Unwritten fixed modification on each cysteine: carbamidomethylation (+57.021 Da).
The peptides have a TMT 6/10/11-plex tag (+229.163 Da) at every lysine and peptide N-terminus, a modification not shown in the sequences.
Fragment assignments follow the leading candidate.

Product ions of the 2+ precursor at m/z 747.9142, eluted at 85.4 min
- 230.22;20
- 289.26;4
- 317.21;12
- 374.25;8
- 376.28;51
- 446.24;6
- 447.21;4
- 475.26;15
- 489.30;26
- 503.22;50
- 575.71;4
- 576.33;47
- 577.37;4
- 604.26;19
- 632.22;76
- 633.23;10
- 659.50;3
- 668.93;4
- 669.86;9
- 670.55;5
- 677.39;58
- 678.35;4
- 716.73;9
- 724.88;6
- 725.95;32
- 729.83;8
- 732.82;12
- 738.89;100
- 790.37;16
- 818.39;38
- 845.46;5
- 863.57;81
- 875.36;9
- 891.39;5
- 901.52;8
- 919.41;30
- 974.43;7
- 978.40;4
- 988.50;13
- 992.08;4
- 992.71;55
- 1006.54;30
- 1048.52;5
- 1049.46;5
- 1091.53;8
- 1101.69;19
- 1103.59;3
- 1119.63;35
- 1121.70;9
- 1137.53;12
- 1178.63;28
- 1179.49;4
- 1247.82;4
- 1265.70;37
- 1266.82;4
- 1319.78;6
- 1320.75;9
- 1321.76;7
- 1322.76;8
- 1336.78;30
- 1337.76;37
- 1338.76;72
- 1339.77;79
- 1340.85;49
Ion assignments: 376.28 = y1, 489.30 = y2, 576.33 = y3, 677.39 = y4, 863.57 = y5, 992.71 = y6, 1121.70 = y7, 1178.63 = y8, 317.21 = b1, 374.25 = b2, 503.22 = b3, 632.22 = b4, 818.39 = b5, 919.41 = b6, 1006.54 = b7, 1119.63 = b8, 659.50 = y4-H2O, 845.46 = y5-H2O, 974.43 = y6-H2O, 1103.59 = y7-H2O, 901.52 = b6-H2O, 988.50 = b7-H2O, 1101.69 = b8-H2O, 289.26 = a1, 475.26 = a3, 604.26 = a4, 790.37 = a5, 891.39 = a6, 978.40 = a7, 1091.53 = a8, 738.89 = prec-H2O²⁺, 577.37 = y3 isotope, 633.23 = b4 isotope, 678.35 = y4 isotope, 1179.49 = y8 isotope
First choice: SGEEWTSLK (0.99)
Elemental formula: C61[13C]8H109N13[15N]2O21 | Monoisotopic mass: 1493.8132 Da | Intensity explained: 64% | Measured neutral mass: 1493.814 Da

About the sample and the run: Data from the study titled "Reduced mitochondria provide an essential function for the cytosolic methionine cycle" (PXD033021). The material is from Paratrimastix pyriformis. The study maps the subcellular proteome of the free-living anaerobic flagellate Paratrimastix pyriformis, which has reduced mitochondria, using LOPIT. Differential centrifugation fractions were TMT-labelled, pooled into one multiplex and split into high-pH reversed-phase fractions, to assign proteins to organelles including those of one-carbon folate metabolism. Sample conditions: material: cells; tmt channels: differential centrifugation subcellular fractions (LOPIT). Protein digestion was performed with trypsin. Fragment spectra were generated by CID and measured on Orbitrap Fusion. Fragment tolerance: 0.5 m/z.